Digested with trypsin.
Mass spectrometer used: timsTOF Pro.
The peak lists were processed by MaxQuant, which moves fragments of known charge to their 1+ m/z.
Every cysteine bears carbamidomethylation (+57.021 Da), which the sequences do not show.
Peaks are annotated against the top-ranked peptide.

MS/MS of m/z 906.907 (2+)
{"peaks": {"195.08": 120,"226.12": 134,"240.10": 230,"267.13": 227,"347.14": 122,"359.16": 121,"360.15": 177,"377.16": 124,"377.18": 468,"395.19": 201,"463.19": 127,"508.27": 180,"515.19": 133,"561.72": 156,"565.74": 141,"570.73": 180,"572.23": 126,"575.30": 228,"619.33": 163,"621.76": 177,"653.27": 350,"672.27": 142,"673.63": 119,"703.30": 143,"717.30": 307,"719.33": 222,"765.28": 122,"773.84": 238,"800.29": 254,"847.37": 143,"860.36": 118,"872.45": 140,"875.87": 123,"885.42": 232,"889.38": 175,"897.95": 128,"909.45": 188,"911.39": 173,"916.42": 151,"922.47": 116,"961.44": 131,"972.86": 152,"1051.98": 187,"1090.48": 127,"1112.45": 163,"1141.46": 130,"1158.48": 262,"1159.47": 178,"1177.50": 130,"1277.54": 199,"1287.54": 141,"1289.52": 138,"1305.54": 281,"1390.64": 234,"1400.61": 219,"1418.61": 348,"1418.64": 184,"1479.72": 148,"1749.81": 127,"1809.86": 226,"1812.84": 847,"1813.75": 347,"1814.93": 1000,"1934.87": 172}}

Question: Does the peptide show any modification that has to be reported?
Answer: No modifications to list.

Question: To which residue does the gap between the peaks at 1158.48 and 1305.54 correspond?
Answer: A difference of 147.06 is observed; it matches phenylalanine (F), residue mass 147.07.

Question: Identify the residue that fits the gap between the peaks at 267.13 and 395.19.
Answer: The difference is 128.06, which corresponds to glutamine (Q), residue mass 128.06.

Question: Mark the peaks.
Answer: 267.13 -> y2 +FT; 395.19 -> y3 +Q; 508.27 -> y4 +L; 359.16 -> b3 +EQT; 800.29 -> b7; 1158.48 -> b10 +PNF; 1305.54 -> b11 +F; 653.27 -> b11^2+; 1418.61 -> b12 +L; 773.84 -> b13^2+ +Q; 847.37 -> b14^2+ +F; 377.18 -> y3-H2O; 719.33 -> y12-NH3^2+; 240.10 -> b2-H2O; 570.73 -> b10-H2O^2+; 1287.54 -> b11-H2O; 1400.61 -> b12-H2O; 1277.54 -> a11; 619.33 -> internal PNFFL

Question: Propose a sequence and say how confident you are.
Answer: EQTSGCHPNFFLQFT
Probability: 99%